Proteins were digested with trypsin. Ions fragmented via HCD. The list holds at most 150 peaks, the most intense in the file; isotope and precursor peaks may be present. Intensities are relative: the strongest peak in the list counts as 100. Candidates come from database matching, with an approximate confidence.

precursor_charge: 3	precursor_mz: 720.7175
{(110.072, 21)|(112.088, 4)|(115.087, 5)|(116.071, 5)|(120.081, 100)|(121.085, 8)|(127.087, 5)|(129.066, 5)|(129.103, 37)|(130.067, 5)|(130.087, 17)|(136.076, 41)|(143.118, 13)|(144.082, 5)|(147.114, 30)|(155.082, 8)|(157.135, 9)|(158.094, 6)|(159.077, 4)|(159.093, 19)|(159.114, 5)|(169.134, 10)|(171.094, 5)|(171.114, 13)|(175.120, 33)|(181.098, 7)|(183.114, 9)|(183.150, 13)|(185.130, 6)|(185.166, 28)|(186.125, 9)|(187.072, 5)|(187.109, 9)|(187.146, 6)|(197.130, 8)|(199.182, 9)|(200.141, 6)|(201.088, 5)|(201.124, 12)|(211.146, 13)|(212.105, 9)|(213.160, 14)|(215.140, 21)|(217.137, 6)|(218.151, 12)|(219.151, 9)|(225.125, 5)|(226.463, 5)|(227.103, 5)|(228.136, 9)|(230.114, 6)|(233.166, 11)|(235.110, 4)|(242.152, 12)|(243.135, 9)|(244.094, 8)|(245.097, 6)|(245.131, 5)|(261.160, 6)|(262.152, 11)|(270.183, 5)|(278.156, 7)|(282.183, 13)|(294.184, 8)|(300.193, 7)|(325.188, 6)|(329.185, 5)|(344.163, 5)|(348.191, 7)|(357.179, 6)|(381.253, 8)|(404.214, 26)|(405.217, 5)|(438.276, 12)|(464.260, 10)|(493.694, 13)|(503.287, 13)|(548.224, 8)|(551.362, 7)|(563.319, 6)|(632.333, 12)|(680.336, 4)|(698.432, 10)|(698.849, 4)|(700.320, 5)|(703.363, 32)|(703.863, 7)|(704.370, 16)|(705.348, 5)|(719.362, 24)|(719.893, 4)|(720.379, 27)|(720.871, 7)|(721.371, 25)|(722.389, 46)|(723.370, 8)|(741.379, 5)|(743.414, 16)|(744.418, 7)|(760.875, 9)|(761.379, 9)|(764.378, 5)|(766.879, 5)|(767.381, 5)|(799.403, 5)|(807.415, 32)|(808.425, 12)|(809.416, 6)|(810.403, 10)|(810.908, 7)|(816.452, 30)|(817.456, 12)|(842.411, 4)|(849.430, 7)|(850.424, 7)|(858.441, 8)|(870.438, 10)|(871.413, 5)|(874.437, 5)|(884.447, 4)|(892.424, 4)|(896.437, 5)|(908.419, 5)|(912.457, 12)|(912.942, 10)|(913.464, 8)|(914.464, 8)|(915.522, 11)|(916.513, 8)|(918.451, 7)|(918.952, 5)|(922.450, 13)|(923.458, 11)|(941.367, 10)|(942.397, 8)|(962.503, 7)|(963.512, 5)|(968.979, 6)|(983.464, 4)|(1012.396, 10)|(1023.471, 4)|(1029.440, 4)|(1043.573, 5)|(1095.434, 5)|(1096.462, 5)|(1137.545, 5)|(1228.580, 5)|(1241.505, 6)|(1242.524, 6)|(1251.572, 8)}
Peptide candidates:
1) VLSVVGLLQDDVDPM(ox)VSVMK (fairly high, 90%)
Formula: C94H162N22O31S2
Calculated mass: 2159.1218 Da
Cleavages seen: 9 of 19
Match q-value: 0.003
Annotation: 147.11: y(1); 278.16: y(2); 464.26: y(4); 563.32: y(5); 807.42: y(7); 404.21: y(7)^2; 922.45: y(8); 1251.57: y(11); 213.16: b(2); 300.19: b(3); 129.10: y(1)-H2O; 130.09: y(1)-NH3; 743.41: y(7)-CH4SO; 858.44: y(8)-CH4SO; 282.18: b(3)-H2O; 381.25: b(4)-H2O; 185.17: a(2); 744.42: y(7)-CH4SO+i; 808.43: y(7)+i; 923.46: y(8)+i